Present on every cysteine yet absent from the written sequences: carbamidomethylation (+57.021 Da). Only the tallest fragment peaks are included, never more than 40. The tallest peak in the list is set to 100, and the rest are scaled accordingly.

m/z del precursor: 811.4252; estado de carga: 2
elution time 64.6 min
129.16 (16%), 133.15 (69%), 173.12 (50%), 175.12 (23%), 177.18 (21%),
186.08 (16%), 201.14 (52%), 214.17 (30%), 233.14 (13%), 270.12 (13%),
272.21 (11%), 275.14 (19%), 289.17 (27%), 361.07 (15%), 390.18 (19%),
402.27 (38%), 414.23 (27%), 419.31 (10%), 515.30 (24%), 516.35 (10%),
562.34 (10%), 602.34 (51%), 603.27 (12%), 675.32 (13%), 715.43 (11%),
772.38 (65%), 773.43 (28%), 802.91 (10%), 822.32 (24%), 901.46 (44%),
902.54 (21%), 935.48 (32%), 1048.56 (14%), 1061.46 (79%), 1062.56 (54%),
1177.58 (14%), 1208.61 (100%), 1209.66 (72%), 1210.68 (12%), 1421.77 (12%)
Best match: SLGK[+27.9949]FCEGLSILNR (0.85)
Calculated mass: 1620.8294 Da; Precursor mass error: +4.0 ppm; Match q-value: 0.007; Neutral mass: 1620.836 Da; Stretches of unproven order: S1-L2, G3-K4
Identified fragments:
* 175.12 = y1 +R
* 289.17 = y2 +N
* 402.27 = y3 +L
* 515.30 = y4 +I
* 602.34 = y5 +S
* 715.43 = y6 +L
* 772.38 = y7 +G
* 901.46 = y8 +E
* 1061.46 = y9 +C
* 1208.61 = y10 +F
* 1421.77 = y12 +GK[+27.9949]
* 201.14 = b2 +SL
* 414.23 = b4 +GK[+27.9949]
* 272.21 = y2-NH3
* 173.12 = a2
* 516.35 = y4 isotope
* 603.27 = y5 isotope
* 773.43 = y7 isotope
* 902.54 = y8 isotope
* 1062.56 = y9 isotope
* 1209.66 = y10 isotope

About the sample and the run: The sample under study is from Sus scrofa domesticus. Sample details: strain: Duroc; material: seminal plasma extracellular vesicles; method: nano-LC C18, Orbitrap Fusion Lumos, positive mode, data-dependent acquisition. Protein digestion was performed with trypsin. Dissociation method: HCD. Fragments were measured at unit resolution, so match them within 0.5 m/z.